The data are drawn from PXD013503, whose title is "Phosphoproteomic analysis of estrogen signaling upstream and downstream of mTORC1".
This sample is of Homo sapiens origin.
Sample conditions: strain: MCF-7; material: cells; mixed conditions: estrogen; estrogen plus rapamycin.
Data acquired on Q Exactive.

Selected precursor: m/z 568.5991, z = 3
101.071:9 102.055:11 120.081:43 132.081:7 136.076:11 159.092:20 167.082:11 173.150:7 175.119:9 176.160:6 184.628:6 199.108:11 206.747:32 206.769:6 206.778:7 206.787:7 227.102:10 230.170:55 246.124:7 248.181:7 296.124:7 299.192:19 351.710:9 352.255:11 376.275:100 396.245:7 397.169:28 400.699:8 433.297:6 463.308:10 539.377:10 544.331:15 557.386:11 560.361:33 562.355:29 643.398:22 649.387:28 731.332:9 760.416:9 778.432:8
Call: [TMT6plex]-S[Phospho]PPAS[Phospho]PESWK[TMT6plex]
Assignment confidence: near certain, 99%
Alternative assignments: none in contention
PTMs: a TMT 6/10/11-plex tag on the N-terminus, phosphorylation on S1, phosphorylation on S5 and a TMT 6/10/11-plex tag on K10
Elemental formula: C65[13C]8H114N14[15N]2O26P2
Error: -1.2 ppm
Share of listed intensity explained: 46%
Bond coverage: 5 of 9
Source protein: Chromosome alignment-maintaining phosphoprotein 1 (CHAMP1, Q96JM3)
Residues: 382-391
Protein's organism: Homo sapiens
Neutral mass: 1702.775 Da
Matched peaks: y1 (376.275), whole tag (230.170), y2 (562.355), b1 (397.169), y3 (649.387), imm W (159.092), imm E (102.055), y4-H2O (760.416), b5-H3PO4 (731.332), y4 (778.432), b2-H3PO4 (396.245)